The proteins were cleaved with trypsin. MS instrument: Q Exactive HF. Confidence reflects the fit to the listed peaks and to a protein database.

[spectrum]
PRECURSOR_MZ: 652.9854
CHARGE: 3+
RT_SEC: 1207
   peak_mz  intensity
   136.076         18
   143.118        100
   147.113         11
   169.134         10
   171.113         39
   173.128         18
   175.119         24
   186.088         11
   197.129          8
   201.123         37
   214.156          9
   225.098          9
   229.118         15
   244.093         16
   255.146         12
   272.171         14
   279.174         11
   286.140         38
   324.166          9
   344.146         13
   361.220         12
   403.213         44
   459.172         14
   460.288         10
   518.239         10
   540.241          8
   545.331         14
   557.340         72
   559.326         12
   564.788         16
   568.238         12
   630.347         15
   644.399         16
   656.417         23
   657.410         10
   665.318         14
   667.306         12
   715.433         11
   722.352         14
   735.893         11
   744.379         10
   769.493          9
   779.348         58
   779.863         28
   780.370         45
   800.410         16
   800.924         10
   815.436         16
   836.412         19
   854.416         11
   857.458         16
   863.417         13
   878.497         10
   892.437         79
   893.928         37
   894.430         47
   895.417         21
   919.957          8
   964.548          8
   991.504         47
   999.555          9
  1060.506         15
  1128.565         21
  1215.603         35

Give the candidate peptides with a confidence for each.
GLDIDDISHVINFDMPR
P(correct): 99%
Lower-ranked matches: nothing close

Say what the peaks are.
a2 at 143.12; b2 at 171.11; IS-CO internal at 173.13; y1 at 175.12; IS internal at 201.12; SH internal at 225.10; LD internal at 229.12; y2-NH3 at 255.15; y2 at 272.17; b3 at 286.14; SHV internal at 324.17; DID internal at 344.15; y3 at 403.21; DIDD internal at 459.17; y4 at 518.24; y9++ at 564.79; y5 at 665.32; y12++ at 722.35; y6 at 779.35; y13++ at 779.86; y13++ iso1 at 780.37; y14++ at 836.41; y7 at 892.44; y15++ at 893.93; y15++ iso1 at 894.43; y8 at 991.50; y9 at 1128.57; y10 at 1215.60

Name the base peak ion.
The signal at m/z 143.118 is annotated a2: the first 2 residues (GL), charge 1+, minus CO.

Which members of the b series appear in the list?
b2 and b3.

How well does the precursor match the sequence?
A theoretical m/z of 652.9876 puts the error at -3.4 ppm.

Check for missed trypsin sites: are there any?
Missed cleavages: none.